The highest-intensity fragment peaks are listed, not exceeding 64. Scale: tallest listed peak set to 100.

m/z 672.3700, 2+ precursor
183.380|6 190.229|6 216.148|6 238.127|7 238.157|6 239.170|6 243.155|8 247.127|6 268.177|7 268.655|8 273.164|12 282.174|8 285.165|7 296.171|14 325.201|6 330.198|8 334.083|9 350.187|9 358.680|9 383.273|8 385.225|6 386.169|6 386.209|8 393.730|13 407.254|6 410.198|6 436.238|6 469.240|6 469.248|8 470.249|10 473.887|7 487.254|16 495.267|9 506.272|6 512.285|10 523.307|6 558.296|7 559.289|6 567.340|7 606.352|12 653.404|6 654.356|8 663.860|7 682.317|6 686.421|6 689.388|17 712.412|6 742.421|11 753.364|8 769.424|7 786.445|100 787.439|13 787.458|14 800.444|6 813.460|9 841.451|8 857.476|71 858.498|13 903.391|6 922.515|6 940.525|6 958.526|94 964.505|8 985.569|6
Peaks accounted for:
247.127 → y2
385.225 → y3-H2O
386.209 → b4
393.730 → y7²⁺
469.240 → b5-H2O
487.254 → b5
558.296 → b6
653.404 → internal PTGKRI
663.860 → parent-NH3²⁺
689.388 → y6
769.424 → y7-NH3
786.445 → y7
857.476 → y8
940.525 → y9-H2O
958.526 → y9
Call: EGAKTAPTGKRID
Confidence: 0.90
Mods: none; Elemental formula: C56H98N18O20; Calculated monoisotopic mass: 1342.7205 Da; Precursor mass error: +3.7 ppm; Bonds covered: 5 of 12; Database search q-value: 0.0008; Precursor neutral mass: 1342.725 Da; Cleavage: one end was not made by the enzyme

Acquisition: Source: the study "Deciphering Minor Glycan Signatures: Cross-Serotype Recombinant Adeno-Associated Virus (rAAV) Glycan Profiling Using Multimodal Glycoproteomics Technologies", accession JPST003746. Conditions of this sample: organism: adeno-associated virus (recombinant vector); strain: AAV serotype 5; material: purified recombinant AAV vector preparation. For digestion, Asp-N was used. Instrument for these spectra: timsTOF fleX MALDI-2.